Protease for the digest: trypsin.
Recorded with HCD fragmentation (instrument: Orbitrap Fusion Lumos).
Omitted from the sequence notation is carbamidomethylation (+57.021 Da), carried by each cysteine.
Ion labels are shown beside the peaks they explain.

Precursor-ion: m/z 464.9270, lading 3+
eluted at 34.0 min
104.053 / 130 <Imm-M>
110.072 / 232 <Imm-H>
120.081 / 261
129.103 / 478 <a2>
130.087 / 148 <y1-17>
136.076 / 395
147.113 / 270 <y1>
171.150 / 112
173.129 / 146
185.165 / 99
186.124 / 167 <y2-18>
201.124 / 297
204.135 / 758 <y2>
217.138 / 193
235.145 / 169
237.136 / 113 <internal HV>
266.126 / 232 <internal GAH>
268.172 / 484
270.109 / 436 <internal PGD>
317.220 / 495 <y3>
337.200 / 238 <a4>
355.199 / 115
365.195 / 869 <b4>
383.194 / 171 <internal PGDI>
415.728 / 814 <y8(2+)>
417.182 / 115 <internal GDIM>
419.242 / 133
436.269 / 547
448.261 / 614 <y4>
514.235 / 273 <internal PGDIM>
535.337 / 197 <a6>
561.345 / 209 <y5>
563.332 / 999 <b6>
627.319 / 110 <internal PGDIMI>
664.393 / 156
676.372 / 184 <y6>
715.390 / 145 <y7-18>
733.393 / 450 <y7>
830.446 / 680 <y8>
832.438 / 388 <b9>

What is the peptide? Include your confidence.
VGAHVVPGDIMIGK
Est. probability: 99%